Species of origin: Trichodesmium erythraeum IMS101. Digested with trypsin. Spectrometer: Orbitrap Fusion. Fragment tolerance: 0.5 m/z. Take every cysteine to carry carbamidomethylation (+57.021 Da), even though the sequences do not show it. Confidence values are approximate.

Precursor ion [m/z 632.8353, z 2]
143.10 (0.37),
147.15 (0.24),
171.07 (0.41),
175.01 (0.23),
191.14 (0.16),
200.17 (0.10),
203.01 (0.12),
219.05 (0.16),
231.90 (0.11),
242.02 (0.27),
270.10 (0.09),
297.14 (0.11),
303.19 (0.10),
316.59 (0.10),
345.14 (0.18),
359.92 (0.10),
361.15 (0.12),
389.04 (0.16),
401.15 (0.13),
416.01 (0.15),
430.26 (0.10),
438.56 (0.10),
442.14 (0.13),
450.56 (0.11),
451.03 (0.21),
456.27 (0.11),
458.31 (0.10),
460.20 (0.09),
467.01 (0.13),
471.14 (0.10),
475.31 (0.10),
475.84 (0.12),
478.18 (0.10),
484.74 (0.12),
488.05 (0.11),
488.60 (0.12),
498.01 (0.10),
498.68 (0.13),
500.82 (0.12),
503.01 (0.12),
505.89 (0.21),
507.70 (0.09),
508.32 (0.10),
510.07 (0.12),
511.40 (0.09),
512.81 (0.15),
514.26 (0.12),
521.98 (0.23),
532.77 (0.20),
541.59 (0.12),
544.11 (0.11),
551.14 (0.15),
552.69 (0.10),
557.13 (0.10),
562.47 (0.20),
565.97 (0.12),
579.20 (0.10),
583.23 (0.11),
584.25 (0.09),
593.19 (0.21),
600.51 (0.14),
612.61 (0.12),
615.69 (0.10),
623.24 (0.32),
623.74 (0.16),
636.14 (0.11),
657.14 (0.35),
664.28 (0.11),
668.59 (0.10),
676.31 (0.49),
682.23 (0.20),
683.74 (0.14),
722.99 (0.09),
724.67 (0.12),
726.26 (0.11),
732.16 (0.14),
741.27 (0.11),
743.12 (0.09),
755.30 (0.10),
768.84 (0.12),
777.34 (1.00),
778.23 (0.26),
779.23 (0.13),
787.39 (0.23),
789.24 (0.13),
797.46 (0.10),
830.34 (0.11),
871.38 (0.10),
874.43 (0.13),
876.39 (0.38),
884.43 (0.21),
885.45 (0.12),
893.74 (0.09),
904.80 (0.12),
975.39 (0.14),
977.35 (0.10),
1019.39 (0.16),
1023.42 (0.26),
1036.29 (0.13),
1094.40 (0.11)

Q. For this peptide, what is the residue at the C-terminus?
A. R, that is, arginine.

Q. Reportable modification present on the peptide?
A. No, none to report.

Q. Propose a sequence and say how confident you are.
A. AVAFVTNTASQR
Probability: 0.99

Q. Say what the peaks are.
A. y1 = 175.01 | y2 = 303.19 | y6 = 676.31 | y7 = 777.34 | y8 = 876.39 | y9 = 1023.42 | b2 = 171.07 | b3 = 242.02 | b8-NH3 = 787.39 | a2 = 143.10 | a4 = 361.15 | a5 = 460.20 | prec-H2O++ = 623.74 | y7 isotope = 778.23

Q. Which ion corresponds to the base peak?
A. The m/z 777.34 peak is y7, meaning the last 7 residues (TNTASQR), charge 1+.

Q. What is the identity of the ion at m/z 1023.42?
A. At m/z 1023.42 the ion is y9, which denotes the last 9 residues (FVTNTASQR), charge 1+.